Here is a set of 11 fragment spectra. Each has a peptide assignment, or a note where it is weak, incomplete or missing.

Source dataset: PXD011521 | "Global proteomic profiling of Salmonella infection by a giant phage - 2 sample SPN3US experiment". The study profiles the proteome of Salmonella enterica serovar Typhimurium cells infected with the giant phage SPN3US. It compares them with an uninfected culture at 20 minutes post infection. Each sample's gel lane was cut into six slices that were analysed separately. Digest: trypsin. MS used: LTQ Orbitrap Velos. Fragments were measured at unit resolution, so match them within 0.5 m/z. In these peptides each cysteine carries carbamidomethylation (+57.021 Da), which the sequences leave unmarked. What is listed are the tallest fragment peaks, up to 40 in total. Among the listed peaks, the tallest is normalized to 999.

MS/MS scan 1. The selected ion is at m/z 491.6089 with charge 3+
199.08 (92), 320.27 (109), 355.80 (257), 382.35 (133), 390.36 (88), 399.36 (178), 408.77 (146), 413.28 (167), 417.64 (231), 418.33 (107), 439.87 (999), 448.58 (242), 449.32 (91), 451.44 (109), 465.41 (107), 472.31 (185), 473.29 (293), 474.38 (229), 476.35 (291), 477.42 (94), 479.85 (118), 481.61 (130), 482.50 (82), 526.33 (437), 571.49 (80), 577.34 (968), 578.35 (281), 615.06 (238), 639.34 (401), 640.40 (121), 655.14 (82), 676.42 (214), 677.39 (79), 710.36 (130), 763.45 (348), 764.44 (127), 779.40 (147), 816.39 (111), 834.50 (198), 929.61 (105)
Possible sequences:
#1 [Acetyl]-ALDAIIASVTESLK: 80%
#2 something else: 20%
Ion assignments: y4 (476.35), y5 (577.34), y6 (676.42), y7 (763.45), y7^2 (382.35), y8 (834.50), y8^2 (417.64), b4 (413.28), b5 (526.33), b6 (639.34), b7 (710.36), b7^2 (355.80), b8^2 (399.36), y8-H2O^2 (408.77), y9-H2O (929.61), y9-H2O^2 (465.41), y12-H2O^2 (615.06), b8-H2O^2 (390.36), b9-H2O^2 (439.87), a2 (199.08), y4 iso1 (477.42), y5 iso1 (578.35), b6 iso1 (640.40), y6 iso1 (677.39), y7 iso1 (764.44)

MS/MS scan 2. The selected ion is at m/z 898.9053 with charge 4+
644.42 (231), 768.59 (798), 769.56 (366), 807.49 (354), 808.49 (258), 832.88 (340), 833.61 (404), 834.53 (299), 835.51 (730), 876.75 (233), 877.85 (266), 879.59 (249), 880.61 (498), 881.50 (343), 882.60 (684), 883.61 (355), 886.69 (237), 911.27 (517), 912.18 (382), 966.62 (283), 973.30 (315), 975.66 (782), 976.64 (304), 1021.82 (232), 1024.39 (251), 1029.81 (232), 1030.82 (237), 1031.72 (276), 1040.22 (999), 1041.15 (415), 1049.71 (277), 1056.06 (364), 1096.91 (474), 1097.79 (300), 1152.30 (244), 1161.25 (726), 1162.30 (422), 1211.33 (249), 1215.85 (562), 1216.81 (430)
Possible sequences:
#1 VTNLTDYGCFVEIEEGVEGLVHVSEMDWTNK + a sodium ion in place of a proton (+21.982 Da) (site open): 40%
#2 something else: 60%
Ion assignments: y27^3 (1056.06), b6 (644.42), b7 (807.49), b9 (1024.39)

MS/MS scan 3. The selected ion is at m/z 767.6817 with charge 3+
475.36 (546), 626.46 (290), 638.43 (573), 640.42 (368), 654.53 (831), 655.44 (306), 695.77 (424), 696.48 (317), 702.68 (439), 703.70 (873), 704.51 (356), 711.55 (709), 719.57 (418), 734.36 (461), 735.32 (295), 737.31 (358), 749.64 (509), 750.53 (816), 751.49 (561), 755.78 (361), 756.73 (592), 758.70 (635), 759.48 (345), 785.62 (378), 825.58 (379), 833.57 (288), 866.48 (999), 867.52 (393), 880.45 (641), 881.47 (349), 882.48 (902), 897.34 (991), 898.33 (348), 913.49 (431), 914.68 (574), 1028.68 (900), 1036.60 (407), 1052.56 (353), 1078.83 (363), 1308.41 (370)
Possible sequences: unidentified

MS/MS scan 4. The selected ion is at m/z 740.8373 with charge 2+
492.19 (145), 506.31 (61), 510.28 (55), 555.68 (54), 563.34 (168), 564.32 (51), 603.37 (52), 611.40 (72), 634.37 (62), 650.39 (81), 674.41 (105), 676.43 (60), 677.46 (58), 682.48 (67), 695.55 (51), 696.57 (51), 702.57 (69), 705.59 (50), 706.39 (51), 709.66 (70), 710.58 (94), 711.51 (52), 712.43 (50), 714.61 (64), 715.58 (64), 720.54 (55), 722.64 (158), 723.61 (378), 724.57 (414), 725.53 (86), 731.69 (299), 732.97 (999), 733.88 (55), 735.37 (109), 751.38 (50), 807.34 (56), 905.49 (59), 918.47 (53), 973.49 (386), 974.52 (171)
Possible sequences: no peptide assigned

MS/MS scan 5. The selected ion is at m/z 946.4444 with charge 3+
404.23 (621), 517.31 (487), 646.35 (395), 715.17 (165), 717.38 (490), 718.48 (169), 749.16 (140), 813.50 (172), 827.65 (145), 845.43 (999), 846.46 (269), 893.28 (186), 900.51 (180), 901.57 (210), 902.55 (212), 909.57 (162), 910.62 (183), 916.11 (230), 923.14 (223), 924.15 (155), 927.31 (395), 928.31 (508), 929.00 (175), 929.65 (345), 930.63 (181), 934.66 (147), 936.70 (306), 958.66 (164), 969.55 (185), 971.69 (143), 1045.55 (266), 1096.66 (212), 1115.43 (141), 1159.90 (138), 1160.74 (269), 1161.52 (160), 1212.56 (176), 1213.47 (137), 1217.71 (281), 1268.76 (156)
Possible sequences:
#1 ELTVQASN[Deamidated]STNSQSDLDSIQAEITQR as its M+1 isotope: 25%
#2 ELTVQASNSTN[Deamidated]SQSDLDSIQAEITQR as its M+1 isotope: 25%
#3 ELTVQASNSTNSQ[Deamidated]SDLDSIQAEITQR as its M+1 isotope: 20%
#4 ELTVQASNSTNSQSDLDSIQAEITQR as its M+2 isotope: 15%
#5 something else: 15%
Ion assignments (top candidate): y3 (404.23), y4 (517.31), y5 (646.35), y6 (717.38), y7 (845.43), y8 (958.66), y9 (1045.55), b22^2 (1160.74), y6 iso1 (718.48), y7 iso1 (846.46)

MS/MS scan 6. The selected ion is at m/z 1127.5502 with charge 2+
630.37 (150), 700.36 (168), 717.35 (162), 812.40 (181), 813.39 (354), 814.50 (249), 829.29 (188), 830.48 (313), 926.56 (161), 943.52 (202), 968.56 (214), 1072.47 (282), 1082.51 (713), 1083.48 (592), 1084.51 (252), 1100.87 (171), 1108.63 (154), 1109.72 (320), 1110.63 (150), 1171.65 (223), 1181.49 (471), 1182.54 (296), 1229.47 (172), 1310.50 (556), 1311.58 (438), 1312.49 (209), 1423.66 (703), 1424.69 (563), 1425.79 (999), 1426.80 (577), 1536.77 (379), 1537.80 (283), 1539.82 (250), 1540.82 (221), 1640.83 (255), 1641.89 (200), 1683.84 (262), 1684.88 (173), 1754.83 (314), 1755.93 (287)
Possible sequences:
#1 IDGNVAFILEVN[Deamidated]CQTDFVAK: 60%
#2 IDGNVAFILEVNCQTDFVAK as its M+1 isotope: 20%
#3 IDGNVAFILEVNCQ[Deamidated]TDFVAK: 10%
Ion assignments (top candidate): y8 (968.56), y10 (1182.54), y11 (1311.58), y12 (1424.69), y13 (1537.80), y14 (1684.88), b7 (717.35), b8 (830.48), b9 (943.52), b10 (1072.47), b11 (1171.65), b7-NH3 (700.36), b8-H2O (812.40), b8-NH3 (813.39), b9-NH3 (926.56), y11 iso1 (1312.49)

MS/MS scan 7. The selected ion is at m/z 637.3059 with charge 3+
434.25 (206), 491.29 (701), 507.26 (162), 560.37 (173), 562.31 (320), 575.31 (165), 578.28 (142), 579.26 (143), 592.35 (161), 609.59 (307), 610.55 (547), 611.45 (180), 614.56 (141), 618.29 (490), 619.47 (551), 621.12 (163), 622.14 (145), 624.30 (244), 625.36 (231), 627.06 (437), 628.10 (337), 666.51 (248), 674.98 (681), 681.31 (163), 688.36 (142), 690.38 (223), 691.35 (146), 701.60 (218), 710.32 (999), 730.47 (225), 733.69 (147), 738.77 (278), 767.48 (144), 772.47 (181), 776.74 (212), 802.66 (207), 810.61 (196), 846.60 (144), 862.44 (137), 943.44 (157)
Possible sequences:
#1 VFM[Oxidation]Q[Deamidated]PASEGTGIIAGGAMR: 50%
#2 VFMQ[Deamidated]P[Oxidation]ASEGTGIIAGGAMR: 25%
#3 something else: 25%
Ion assignments (top candidate): y4 (434.25), y5 (491.29), y6 (562.31), y13^2 (610.55), b12^2 (618.29), b13^2 (674.98), b14^2 (710.32), b16^2 (767.48), b14-H2O^2 (701.60)

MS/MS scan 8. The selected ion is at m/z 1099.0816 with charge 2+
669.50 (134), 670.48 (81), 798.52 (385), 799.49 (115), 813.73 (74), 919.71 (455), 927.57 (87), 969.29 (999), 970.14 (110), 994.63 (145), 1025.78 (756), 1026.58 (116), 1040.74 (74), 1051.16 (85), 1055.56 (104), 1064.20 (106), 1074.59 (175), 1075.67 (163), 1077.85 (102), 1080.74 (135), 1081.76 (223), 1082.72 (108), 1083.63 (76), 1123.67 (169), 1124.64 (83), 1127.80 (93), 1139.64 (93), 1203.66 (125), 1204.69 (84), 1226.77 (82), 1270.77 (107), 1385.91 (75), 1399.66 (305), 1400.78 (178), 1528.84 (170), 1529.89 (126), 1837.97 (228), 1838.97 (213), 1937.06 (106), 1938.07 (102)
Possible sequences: no peptide assigned

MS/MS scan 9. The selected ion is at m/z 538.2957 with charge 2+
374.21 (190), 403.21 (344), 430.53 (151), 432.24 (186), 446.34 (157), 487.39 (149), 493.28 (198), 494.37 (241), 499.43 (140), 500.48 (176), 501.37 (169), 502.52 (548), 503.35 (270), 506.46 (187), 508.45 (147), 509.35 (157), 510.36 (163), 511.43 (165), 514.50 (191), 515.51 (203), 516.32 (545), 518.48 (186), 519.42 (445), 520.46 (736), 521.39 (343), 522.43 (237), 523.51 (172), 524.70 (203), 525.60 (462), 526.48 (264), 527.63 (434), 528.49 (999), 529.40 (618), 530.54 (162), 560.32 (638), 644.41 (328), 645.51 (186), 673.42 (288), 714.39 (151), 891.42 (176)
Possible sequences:
#1 [Delta:H(2)C(2)]-AAYALGASLGR: 25%
#2 something else: 75%
Ion assignments: y4 (432.24), y5 (503.35), y6 (560.32), y7 (673.42), b4 (403.21), b5 (516.32), b7 (644.41)

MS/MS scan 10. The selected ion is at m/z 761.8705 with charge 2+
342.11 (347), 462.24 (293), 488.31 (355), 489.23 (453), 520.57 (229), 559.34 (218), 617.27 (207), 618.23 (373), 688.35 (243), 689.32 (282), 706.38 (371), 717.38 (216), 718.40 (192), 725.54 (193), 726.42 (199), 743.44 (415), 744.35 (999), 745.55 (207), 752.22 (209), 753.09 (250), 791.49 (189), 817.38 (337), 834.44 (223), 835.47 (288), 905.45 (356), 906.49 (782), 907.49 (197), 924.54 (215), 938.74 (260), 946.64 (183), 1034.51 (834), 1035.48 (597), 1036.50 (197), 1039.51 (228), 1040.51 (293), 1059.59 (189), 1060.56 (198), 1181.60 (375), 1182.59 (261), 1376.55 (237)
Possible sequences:
#1 DPEFQ[Deamidated]AQFADLLK: 60%
#2 DPEFQAQ[Deamidated]FADLLK: 40%
Ion assignments (top candidate): y4 (488.31), y5 (559.34), y6 (706.38), y7 (834.44), y8 (905.45), y9 (1034.51), y10 (1181.60), b3 (342.11), b4 (489.23), b5 (618.23), b7 (817.38), b12 (1376.55), y6-H2O (688.35), b6 or y6-NH3 (689.32), prec-H2O^2 (753.09), y10 iso1 (1182.59)

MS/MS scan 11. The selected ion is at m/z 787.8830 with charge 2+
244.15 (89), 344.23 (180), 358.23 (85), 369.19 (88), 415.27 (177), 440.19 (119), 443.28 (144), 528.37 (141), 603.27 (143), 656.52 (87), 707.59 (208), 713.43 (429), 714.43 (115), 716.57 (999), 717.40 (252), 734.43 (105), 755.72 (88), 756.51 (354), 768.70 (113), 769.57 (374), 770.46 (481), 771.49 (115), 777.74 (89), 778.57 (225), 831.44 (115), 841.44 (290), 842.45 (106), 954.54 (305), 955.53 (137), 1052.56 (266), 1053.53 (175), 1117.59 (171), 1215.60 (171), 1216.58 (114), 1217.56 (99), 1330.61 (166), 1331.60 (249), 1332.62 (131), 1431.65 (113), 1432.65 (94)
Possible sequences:
#1 E[Methyl]NEAYLQGQLGNPK: 60%
#2 ENE[Methyl]AYLQGQLGNPK: 25%
Ion assignments (top candidate): y2 (244.15), y3 (358.23), y4 (415.27), y5 (528.37), y6 (656.52), y7 (713.43), y8 (841.44), y9 (954.54), y10 (1117.59), y13 (1431.65), y13^2 (716.57), b6 (734.43), b12 (1331.60), y13-H2O^2 (707.59), b3-H2O (369.19), b4-H2O (440.19), b5-H2O (603.27), y7 iso1 (714.43), y8 iso1 (842.45), y9 iso1 (955.53), b12 iso1 (1332.62), y13 iso1 (1432.65)